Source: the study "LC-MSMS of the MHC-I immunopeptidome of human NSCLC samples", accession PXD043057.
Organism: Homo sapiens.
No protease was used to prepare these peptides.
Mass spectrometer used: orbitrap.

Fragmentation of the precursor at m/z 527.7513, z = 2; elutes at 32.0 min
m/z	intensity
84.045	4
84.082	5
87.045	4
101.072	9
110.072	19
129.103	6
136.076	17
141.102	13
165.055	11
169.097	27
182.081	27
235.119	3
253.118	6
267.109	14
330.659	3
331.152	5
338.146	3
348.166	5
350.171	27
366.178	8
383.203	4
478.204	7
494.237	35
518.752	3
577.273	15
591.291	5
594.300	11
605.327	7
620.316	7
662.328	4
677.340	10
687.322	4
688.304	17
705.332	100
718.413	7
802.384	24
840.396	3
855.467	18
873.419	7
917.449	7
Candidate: NPHEVQPAY (prob. 99%)
Molecular formula: C47H67N13O15
Error: +0.1 ppm
Share of listed intensity explained: 80%
Bond coverage: 5 of 8
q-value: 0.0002
From protein: Egl nine homolog 1 (EGLN1, Q9GZT9)
Organism: Homo sapiens
Precursor neutral mass: 1053.488 Da
Residues the ladder does not order: N1-E4
Assignments: 84.05 = imm(E-H2O), 101.07 = imm(Q), 110.07 = imm(H), 136.08 = imm(Y), 141.10 = int. PA-CO, 169.10 = int. PA, 182.08 = y1, 235.12 = int. PH, 253.12 = y2, 267.11 = int. HE, 331.15 = b3-H2O, 348.17 = int. HEV-H2O, 350.17 = y3, 366.18 = int. HEV, 478.20 = b4, 494.24 = int. HEVQ, 518.75 = precursor-H2O(2+), 577.27 = b5, 591.29 = int. PHEVQ, 677.34 = a6, 687.32 = b6-H2O, 688.30 = b6-NH3, 705.33 = b6, 802.38 = b7, 873.42 = b8
Probable second peptide in the scan: AEHIESRTL (2+), giving 338.15 = b3, 605.33 = y5, 718.41 = y6, 855.47 = y7